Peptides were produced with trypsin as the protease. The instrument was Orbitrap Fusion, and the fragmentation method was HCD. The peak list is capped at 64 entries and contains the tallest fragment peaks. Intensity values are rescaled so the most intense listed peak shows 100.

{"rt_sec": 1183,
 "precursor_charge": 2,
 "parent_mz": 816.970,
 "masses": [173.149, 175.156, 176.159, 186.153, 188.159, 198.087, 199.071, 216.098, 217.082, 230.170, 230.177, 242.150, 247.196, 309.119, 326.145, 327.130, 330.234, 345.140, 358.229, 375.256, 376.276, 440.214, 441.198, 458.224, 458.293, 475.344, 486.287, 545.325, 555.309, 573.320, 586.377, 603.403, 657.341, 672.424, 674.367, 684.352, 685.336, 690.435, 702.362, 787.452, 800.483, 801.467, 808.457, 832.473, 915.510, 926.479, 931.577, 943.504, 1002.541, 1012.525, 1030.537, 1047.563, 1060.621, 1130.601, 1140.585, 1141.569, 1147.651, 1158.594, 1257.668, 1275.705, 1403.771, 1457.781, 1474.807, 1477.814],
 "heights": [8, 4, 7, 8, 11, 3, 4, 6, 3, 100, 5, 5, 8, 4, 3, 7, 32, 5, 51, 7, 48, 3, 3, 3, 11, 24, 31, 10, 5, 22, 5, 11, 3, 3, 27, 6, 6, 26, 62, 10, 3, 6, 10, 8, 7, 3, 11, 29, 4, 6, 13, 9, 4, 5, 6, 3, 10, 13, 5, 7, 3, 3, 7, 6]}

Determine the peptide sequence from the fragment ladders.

A neutral mass of 1631.925 Da follows from the precursor at m/z 816.970 with charge 2+.

With water plus a proton (19.018) as the starting point, the y ladder from the C-terminus reads:
y1 376.276: +357.258 = K(+229.16)
y2 475.344: +99.068 = V
y3 603.403: +128.059 = Q
y4 690.435: +87.032 = S
y6 931.577: +241.142 = a gap, perhaps L/I + Q
y7 1060.621: +129.044 = E
y8 1147.651: +87.030 = S
y9 1275.705: +128.054 = Q
From the last y ion to the intact peptide (MH+): 357.23 = Q with the terminal +229.16

Reading the b ions from the N-terminus, with a proton (1.007) as the start:
b1 358.229: +357.222 = Q with the terminal +229.16
b2 486.287: +128.058 = Q
b3 573.320: +87.033 = S
b4 702.362: +129.042 = E
b6 943.504: +241.142 = a gap, perhaps L/I + Q
b7 1030.537: +87.033 = S
b8 1158.594: +128.057 = Q
b9 1257.668: +99.074 = V
From: last b ion; to: whole peptide (MH+ - H2O); difference: 357.25 = K(+229.16)

Combined: [+229.1629]-QQSE<gap 241.142>SQVK[+229.1629]. These steps give only the mass of each gap.

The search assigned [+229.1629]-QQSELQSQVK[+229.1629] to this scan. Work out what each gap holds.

241.142: LQ, 241.143 by calculation
Calculated mass 1631.925 Da; observed 1631.925 Da.

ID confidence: firm, 99%
Ion assignments: 198.087 -> internal QS-18 | 199.071 -> internal SE-18 | 216.098 -> internal QS | 217.082 -> internal SE | 230.170 -> whole tag | 242.150 -> internal LQ | 327.130 -> internal QSE-18 | 330.234 -> a1 | 345.140 -> internal QSE | 358.229 -> b1 | 376.276 -> y1 | 458.224 -> internal QSEL | 458.293 -> a2 | 475.344 -> y2 | 486.287 -> b2 | 545.325 -> a3 | 555.309 -> b3-18 | 573.320 -> b3 | 586.377 -> y3-17 | 603.403 -> y3 | 672.424 -> y4-18 | 674.367 -> a4 | 684.352 -> b4-18 | 685.336 -> b4-17 | 690.435 -> y4 | 702.362 -> b4 | 800.483 -> y5-18 | 801.467 -> y5-17 | 808.457 -> prec-17^2+ | 915.510 -> a6 | 926.479 -> b6-17 | 931.577 -> y6 | 943.504 -> b6 | 1002.541 -> a7 | 1012.525 -> b7-18 | 1030.537 -> b7 | 1060.621 -> y7 | 1130.601 -> a8 | 1140.585 -> b8-18 | 1141.569 -> b8-17 | 1147.651 -> y8 | 1158.594 -> b8 | 1257.668 -> b9 | 1275.705 -> y9